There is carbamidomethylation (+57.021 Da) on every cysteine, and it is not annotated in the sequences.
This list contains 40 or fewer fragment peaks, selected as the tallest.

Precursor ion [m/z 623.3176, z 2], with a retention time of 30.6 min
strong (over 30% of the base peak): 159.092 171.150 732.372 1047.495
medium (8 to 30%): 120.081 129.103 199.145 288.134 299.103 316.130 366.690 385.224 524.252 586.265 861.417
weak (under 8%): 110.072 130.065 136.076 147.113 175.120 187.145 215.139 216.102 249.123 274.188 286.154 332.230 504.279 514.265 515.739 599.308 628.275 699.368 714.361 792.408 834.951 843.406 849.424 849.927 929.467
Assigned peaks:
* 147.113 = y1 +K
* 332.230 = y3 +GK
* 504.279 = y5 +GD
* 732.372 = y7 +PM
* 366.690 = y7 2+
* 861.417 = y8 +E
* 1047.495 = y9 +W
* 524.252 = y9 2+
* 199.145 = b2 +VV
* 385.224 = b3 +W
* 514.265 = b4 +E
* 129.103 = y1-H2O
* 714.361 = y7-H2O
* 843.406 = y8-H2O
* 515.739 = y9-NH3 2+
* 171.150 = a2
* 286.154 = internal-VW
* 288.134 = internal-WE-CO
* 316.130 = internal-WE
* 586.265 = internal-PMGDGK
* 159.092 = imm(W)
Proposed peptide: VVWEPMGDGKK
Est. probability: 0.99
Close rivals: -
Mods: none
Formula: C56H88N14O16S
Calculated monoisotopic mass: 1244.6223 Da
Intensity explained: 80%
Bond coverage: 6 of 10
Protein: EARP and GARP complex-interacting protein 1 (EIPR1, Q53HC9)
Precursor neutral mass: 1244.621 Da
Order not shown by the fragments: P5-M6, G7-D8, G9-K10

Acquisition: The sample analysed here came from Homo sapiens. How were the ions fragmented? By HCD.